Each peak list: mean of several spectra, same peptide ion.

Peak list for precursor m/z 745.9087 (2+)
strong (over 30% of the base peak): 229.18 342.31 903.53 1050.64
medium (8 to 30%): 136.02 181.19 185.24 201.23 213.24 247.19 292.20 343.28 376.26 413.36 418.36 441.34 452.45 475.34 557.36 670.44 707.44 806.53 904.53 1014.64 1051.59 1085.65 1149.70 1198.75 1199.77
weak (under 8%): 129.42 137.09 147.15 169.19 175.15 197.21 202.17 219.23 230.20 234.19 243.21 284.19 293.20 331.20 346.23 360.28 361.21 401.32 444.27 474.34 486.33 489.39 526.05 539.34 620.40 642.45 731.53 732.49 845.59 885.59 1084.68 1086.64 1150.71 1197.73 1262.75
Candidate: VEIVFPVSSDAISK [0.99]
Formula: C68H111N15O22
Theoretical neutral mass: 1489.8028 Da
Explained intensity: 58%
Cleavages seen: 10 of 13
Marked peaks: 147.15 -> y1 +K, 234.19 -> y2 +S, 418.36 -> y4 +AI, 620.40 -> y6 +SD, 707.44 -> y7 +S, 806.53 -> y8 +V, 903.53 -> y9 +P, 452.45 -> y9²⁺, 1050.64 -> y10 +F, 526.05 -> y10²⁺, 1149.70 -> y11 +V, 1262.75 -> y12 +I, 229.18 -> b2 +VE, 342.31 -> b3 +I, 441.34 -> b4 +V, 401.32 -> y4-NH3, 885.59 -> y9-H2O, 201.23 -> a2, 413.36 -> a4, 904.53 -> y9 isotope, 1051.59 -> y10 isotope, 1150.71 -> y11 isotope

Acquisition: The origin of the sample is Zea mays. These are HCD spectra. The fragment scans are low resolution (about ±0.5 m/z).